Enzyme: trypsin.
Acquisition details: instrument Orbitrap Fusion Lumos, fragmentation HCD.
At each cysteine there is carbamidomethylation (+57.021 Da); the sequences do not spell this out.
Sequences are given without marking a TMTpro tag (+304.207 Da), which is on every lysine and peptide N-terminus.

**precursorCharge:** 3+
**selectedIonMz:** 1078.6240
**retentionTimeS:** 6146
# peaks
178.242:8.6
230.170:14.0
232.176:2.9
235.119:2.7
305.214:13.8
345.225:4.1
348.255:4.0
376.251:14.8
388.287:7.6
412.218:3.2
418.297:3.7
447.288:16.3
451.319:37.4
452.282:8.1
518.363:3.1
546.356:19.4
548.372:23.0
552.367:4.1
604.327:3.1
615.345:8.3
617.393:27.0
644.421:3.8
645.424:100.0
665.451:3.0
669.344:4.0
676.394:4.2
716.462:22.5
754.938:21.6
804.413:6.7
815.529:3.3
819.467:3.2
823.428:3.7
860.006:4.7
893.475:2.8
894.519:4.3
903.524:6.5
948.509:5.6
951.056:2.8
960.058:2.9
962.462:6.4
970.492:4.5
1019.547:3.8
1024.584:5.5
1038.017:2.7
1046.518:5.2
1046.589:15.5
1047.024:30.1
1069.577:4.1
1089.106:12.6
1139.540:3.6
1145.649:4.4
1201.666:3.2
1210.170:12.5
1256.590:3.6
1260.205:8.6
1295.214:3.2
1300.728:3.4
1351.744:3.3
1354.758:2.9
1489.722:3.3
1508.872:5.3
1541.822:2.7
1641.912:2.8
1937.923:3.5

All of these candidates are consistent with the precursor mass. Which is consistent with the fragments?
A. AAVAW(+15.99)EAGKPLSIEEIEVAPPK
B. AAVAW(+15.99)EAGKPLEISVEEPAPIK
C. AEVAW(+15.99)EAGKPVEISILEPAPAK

Candidate A.

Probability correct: 90%
Assigned peaks:
whole tag 305.214
a1 348.255
b1 376.251
b2 447.288
y1 451.319
a3 518.363
b3 546.356
y2 548.372
b4 617.393
y3 645.424
internal PLSIEE 669.344
y4 716.462
b9^2 754.938
y5 815.529
b5 819.467
b11^2 860.006
b12-H2O^2 894.519
b12^2 903.524
b6 948.509
b13-H2O^2 951.056
b13^2 960.058
b7 1019.547
b14^2 1024.584
b15^2 1089.106
b16^2 1145.649
b17-NH3^2 1201.666
b17^2 1210.170
b19^2 1295.214
y18-NH3^2 1300.728
b9 1508.872